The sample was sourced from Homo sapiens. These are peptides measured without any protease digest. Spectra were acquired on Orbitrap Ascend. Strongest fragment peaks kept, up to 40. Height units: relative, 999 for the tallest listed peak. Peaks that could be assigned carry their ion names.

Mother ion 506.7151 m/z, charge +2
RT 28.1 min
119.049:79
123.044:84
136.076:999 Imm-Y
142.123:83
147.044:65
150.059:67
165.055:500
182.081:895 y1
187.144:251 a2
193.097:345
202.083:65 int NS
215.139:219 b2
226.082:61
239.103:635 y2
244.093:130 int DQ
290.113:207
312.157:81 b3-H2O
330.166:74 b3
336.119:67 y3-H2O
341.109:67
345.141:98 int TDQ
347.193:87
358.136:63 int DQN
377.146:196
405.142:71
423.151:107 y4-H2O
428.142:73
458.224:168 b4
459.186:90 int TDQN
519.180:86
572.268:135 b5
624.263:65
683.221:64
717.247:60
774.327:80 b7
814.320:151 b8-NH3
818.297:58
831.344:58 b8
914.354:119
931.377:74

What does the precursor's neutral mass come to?
The m/z less the proton mass (1.00728), all multiplied by 2, is 1011.416 Da.

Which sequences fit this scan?
ITDQNSDGY
Match probability: 99%

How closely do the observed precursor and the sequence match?
Since the calculated m/z is 506.7145, the error works out to +1.1 ppm.

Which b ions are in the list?
b2, b3, b4, b5, b7 and b8.

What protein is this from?
Desmoplakin (DSP, P15924), residues 48 to 56.